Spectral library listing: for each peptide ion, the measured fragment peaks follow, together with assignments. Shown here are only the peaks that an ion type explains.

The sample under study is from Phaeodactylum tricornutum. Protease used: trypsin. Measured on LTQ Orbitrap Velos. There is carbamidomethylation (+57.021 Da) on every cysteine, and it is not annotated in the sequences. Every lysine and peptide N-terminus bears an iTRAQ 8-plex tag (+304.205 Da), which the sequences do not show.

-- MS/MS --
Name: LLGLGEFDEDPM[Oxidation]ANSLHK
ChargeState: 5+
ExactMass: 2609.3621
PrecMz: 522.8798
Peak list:
102.055:0.087 immonium E
110.071:0.044 immonium H
143.118:0.113 int. LG-CO
159.077:0.057 int. GE-CO
171.113:0.056 int. LG
187.071:0.175 int. GE
217.083:0.027 int. DE-CO
228.133:0.038 int. GLG
235.108:0.054 int. FD-CO
245.078:0.098 int. DE
263.102:0.148 int. FD
305.209:0.100 tag ion
334.141:0.036 int. GEF
360.102:0.053 int. DED
374.134:0.034 int. EFD-H2O
390.300:0.034 a1+
392.145:0.054 int. EFD
406.557:1.000 y8+++
418.293:0.708 b1+
430.171:0.031 int. PM[Oxidation]AN
444.901:0.030 y9+++
449.163:0.041 int. GEFD
451.314:0.163 y1+
451.770:0.044 y5++
487.288:0.234 y6++
507.172:0.096 int. FDED
528.807:0.060 y7-CH4SO++
531.378:0.210 b2+
560.805:0.154 y7++
575.278:0.043 y12+++
577.333:0.261 y8-CH4SO++
588.400:0.693 b3+
609.333:0.819 y8++
634.845:0.053 y9-CH4SO++
666.846:0.168 y9++
701.483:0.190 b4+
722.365:0.041 y10-H2O++
722.855:0.038 y10-NH3++
731.368:0.143 y10++
758.504:0.082 b5+
788.882:0.162 y11++
862.411:0.087 y12++
887.545:0.149 b6+
902.535:0.039 y5+
Probability correct: 99%

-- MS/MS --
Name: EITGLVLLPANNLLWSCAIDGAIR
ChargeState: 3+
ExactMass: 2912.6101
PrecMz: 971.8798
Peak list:
169.097:0.097 int. PA
175.119:0.316 y1+
266.147:0.127 y5++
283.140:0.156 int. PAN
397.181:0.239 int. PANN
416.262:0.463 y4+
510.267:0.303 int. PANNL
531.286:0.154 y5+
547.338:0.098 b2+
705.406:0.209 b4+
715.414:0.126 y7+
818.489:0.460 b5+
875.439:0.167 y8+
885.954:0.094 y16++
917.559:0.795 b6+
962.474:0.536 y9+
1030.642:0.949 b7+
1143.723:1.000 b8+
1148.551:0.728 y10+
1261.632:0.533 y11+
1374.723:0.128 y12+
1602.792:0.091 y14+
1770.874:0.424 y16+
Probability correct: 95%

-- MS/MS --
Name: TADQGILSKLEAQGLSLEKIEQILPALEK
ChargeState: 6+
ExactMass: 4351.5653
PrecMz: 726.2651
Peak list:
101.071:0.056 immonium Q
141.101:0.078 int. PA-CO
169.097:0.156 int. PA
243.134:0.082 int. LE
258.109:0.053 int. EQ
282.181:0.069 int. LPA
305.209:0.104 tag ion
347.223:0.053 y3++
371.189:0.068 int. IEQ
411.225:0.061 int. PALE
431.269:0.681 y5++
451.314:0.431 y1+
477.295:0.056 b2+
487.813:0.070 y6++
562.347:0.083 y2-H2O+
580.356:0.443 y2+
592.321:0.124 b3+
615.412:0.081 int. LSK-H2O
633.417:0.052 int. LSK
675.435:0.057 y3-H2O+
693.442:0.198 y3+
761.951:0.189 b9++
764.478:0.135 y4+
777.400:0.600 b5+
818.499:0.073 b10++
861.531:1.000 y5+
883.014:0.139 b11++
890.480:0.292 b6+
918.535:0.086 b12++
965.895:0.078 b19+++
974.617:0.077 y6+
982.564:0.053 b13++
1011.070:0.103 b14++
1067.617:0.051 b15++
1089.294:0.123 b22+++
1126.986:0.077 b23+++
Probability correct: 99%